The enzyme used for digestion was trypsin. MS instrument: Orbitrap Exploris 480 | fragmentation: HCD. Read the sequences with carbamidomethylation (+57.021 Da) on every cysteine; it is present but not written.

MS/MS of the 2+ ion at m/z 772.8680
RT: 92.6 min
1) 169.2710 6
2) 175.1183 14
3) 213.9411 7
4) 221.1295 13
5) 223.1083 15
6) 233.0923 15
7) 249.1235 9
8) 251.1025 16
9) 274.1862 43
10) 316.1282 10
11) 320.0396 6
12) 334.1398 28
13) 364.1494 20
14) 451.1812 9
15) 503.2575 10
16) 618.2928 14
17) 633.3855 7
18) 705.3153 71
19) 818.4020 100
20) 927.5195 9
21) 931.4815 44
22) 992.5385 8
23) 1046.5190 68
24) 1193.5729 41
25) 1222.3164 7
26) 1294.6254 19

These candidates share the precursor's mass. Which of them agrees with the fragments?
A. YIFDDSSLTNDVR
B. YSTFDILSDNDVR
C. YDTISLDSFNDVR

Candidate B: YSTFDILSDNDVR. How many b and y ions match? 3 for A, 11 for B and 3 for C.

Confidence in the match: 99%
Fragment ions: y1 at 175.1183 | internal TF-CO at 221.1295 | a2 at 223.1083 | b2-H2O at 233.0923 | internal TF at 249.1235 | b2 at 251.1025 | y2 at 274.1862 | b3-H2O at 334.1398 | internal TFD at 364.1494 | internal STFD at 451.1812 | y4 at 503.2575 | y5 at 618.2928 | y6 at 705.3153 | y7 at 818.4020 | y8 at 931.4815 | y9 at 1046.5190 | y10 at 1193.5729 | y11 at 1294.6254